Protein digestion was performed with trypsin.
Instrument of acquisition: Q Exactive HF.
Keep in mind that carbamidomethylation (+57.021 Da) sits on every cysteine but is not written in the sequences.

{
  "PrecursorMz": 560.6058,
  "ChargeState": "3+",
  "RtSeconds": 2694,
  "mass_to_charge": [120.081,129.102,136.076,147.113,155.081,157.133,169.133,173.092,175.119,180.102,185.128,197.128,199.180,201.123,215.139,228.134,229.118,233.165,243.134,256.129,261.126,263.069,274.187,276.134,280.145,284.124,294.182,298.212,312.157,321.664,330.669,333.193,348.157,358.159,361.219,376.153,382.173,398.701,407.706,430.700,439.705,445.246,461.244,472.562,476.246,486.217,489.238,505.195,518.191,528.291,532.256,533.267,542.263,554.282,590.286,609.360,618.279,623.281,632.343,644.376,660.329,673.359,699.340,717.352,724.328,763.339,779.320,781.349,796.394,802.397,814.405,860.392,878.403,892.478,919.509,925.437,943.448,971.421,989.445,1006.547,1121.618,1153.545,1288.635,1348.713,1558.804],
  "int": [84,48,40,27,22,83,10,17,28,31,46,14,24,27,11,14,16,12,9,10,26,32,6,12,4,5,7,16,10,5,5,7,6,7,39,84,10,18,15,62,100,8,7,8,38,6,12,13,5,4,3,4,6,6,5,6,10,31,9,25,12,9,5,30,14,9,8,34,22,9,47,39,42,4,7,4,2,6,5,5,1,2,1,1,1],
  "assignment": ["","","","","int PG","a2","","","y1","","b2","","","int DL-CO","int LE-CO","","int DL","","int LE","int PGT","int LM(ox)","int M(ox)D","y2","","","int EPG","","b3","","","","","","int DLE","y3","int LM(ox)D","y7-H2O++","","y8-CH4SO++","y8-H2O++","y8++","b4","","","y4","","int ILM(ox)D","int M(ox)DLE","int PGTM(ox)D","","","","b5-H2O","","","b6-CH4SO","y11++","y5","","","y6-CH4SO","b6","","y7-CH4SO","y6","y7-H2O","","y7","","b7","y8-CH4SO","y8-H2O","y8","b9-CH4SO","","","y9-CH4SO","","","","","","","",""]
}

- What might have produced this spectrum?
  1) AILM(ox)DLEPGTM(ox)DSVR, firm, 99%